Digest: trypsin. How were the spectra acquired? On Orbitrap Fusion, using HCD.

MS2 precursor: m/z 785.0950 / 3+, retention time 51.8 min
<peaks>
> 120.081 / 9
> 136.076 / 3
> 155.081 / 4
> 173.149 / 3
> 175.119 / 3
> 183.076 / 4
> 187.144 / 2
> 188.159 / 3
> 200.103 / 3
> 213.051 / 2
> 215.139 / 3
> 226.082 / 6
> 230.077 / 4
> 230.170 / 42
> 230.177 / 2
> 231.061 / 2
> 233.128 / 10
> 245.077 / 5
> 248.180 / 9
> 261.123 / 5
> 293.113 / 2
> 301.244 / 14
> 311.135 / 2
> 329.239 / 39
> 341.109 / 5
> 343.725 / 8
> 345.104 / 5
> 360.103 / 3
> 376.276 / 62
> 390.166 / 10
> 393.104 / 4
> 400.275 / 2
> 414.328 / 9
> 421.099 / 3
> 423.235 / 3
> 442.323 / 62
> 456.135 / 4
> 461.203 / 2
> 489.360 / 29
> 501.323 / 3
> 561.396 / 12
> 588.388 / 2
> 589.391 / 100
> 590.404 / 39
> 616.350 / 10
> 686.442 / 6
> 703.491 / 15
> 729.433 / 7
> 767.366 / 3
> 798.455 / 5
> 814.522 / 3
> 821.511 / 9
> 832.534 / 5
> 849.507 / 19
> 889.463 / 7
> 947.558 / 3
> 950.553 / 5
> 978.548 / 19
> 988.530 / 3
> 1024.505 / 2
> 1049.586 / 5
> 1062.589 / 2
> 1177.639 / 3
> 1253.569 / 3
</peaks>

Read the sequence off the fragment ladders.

The precursor ion at m/z 785.0950 carries charge 3+, so its neutral mass is 2352.263 Da.

y series, C-terminal end first, starting from the mass of water plus a proton (19.018):
y1 376.276: +357.258 = K(+229.16)
y2 489.360: +113.084 = L/I
y3 590.404: +101.044 = T
y4 703.491: +113.087 = L/I
y5 832.534: +129.043 = E
y6 947.558: +115.024 = D
y7 1062.589: +115.031 = D
Final y -> MH+: 1290.68 = a stretch that the mass alone does not identify

b fragments, read from the N-terminus, starting with one proton (1.007):
b1 329.239: +328.232 = V with the terminal +229.16
b2 442.323: +113.084 = L/I
b3 589.391: +147.068 = F
b4 686.442: +97.051 = P
b5 849.507: +163.065 = Y
b6 978.548: +129.041 = E
b7 1049.586: +71.038 = A
b8 1177.639: +128.053 = Q

b 1177.639 plus y 1062.589 differs from the neutral mass plus two protons by 114.05 = N

The matched peptide reads (tmt)-VIFPYEAQNDDELTIK(tmt) and has a calculated mass of 2352.262 Da. Caveat: nothing in these steps tells L from I.

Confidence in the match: almost certain
Labelled peaks: y_1 at 376.28; y_2 at 489.36; y_3 at 590.40; y_4 at 703.49; y_5 at 832.53; y_6 at 947.56; y_7 at 1062.59; b_1 at 329.24; b_2 at 442.32; b_3 at 589.39; b_4 at 686.44; b_5 at 849.51; b_6 at 978.55; b_7 at 1049.59; b_8 at 1177.64; y_5-H2O at 814.52; a_1 at 301.24; a_2 at 414.33; a_3 at 561.40; a_5 at 821.51; a_6 at 950.55; internal LT-CO at 187.14; internal AQ at 200.10; internal LT at 215.14; internal ND at 230.08; internal DD at 231.06; internal PY-CO at 233.13; internal DE at 245.08; internal PY at 261.12; internal YE at 293.11; internal NDD at 345.10; internal DDE at 360.10; internal PYE at 390.17; internal PYEA at 461.20; imm(F) at 120.08; imm(Y) at 136.08; whole tag at 230.17